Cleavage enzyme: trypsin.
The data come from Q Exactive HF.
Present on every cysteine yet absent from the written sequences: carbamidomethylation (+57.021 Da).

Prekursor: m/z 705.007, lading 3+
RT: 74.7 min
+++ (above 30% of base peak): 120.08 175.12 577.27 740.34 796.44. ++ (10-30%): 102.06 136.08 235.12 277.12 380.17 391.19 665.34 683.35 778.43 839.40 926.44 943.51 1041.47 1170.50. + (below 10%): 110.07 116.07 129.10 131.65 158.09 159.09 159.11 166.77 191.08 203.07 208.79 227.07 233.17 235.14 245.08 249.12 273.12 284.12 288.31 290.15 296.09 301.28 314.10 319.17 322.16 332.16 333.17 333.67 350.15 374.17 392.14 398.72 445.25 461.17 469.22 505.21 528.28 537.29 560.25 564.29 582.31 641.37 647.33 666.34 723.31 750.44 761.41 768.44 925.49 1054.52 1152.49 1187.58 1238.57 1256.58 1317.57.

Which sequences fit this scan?
HPYALTLFEDSVYWTDR
Confidence: confident

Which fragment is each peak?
{"immonium E": 102.06, "immonium H": 110.07, "immonium F": 120.08, "immonium Y": 136.08, "y1-NH3": 158.09, "immonium W": 159.09, "y1": 175.12, "int DS": 203.07, "int ED-H2O": 227.07, "b2": 235.12, "int ED": 245.08, "int FE-CO": 249.12, "y2-NH3": 273.12, "int FE": 277.12, "y2": 290.15, "int YW-CO": 322.16, "int PYA": 332.16, "b6-H2O^2+": 333.17, "int YW": 350.15, "y3-NH3": 374.17, "b3-H2O": 380.17, "y3": 391.19, "int FED": 392.14, "b7^2+": 398.72, "int PYAL": 445.25, "b4": 469.22, "y4-NH3": 560.25, "b5-H2O": 564.29, "y4": 577.27, "b5": 582.31, "b6-H2O": 665.34, "b6": 683.35, "y5-NH3": 723.31, "y5": 740.34, "a7": 768.44, "b7-H2O": 778.43, "b7": 796.44, "y6": 839.40, "b8-H2O": 925.49, "y7": 926.44, "b8": 943.51, "y8": 1041.47, "y9-H2O": 1152.49, "y9": 1170.50, "b10": 1187.58, "b11-H2O": 1256.58, "y10": 1317.57}

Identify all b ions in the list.
b2, b4, b5, b6, b7, b8 and b10.

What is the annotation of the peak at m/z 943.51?
At m/z 943.51: b8, corresponding to the first 8 residues (HPYALTLF), charge 1+.

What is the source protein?
Low-density lipoprotein receptor-related protein 2 (LRP2, P98164), residues 1644 to 1660.